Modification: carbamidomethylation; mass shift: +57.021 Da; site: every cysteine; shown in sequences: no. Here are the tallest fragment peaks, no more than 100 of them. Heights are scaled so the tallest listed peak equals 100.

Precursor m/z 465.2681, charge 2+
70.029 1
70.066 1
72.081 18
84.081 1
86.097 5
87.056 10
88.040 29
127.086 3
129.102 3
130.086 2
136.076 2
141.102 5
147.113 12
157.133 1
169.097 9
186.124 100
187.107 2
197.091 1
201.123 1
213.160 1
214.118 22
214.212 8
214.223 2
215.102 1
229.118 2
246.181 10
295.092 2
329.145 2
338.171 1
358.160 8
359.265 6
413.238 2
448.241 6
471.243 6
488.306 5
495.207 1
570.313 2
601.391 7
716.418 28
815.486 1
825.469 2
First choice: NVDLEIVK [secure, 99%]
Chemical formula: C41H72N10O14
Calculated monoisotopic mass: 928.5229 Da
Matched intensity: 85%
Backbone bonds with an ion: 7 of 7
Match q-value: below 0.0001
Protein match: NAD dependent epimerase/dehydratase (CNAG_02673, J9VN50)
Location: 166-173
Protein's organism: Cryptococcus neoformans
Precursor neutral mass: 928.522 Da
Peak identities: y1 147.113, y2 246.181, y3 359.265, y4 488.306, y5 601.391, y6 716.418, y7 815.486, b2 214.118, b3 329.145, y1-H2O 129.102, y1-NH3 130.086, b2-NH3 197.091, a1 87.056, a2 186.124, internal VD-CO 187.107, internal DL-CO 201.123, internal IV 213.160, internal VD 215.102, internal DL 229.118, internal DLE 358.160, internal DLEI 471.243, imm(V) 72.081, imm(K-NH3) 84.081, imm(L/I) 86.097, imm(D) 88.040

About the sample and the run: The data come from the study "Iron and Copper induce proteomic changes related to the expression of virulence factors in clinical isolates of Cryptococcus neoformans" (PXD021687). The analysed material came from Cryptococcus neoformans VNI. Cells were broken by bead beating in lysis buffer and the cytoplasmic extract was cleaned on a concentrator gel. Proteins were reduced, alkylated and digested in-gel with trypsin. Label-free nanoLC-MS/MS was run on an EASY-nLC1000 with a Q Exactive HF. Experimental condition: strain: clinical isolate 2807 (VNI); material: cytoplasmic protein extract of yeast cells; medium: minimal medium. Peptides were produced with trypsin as the protease. Spectra were acquired on Q Exactive HF.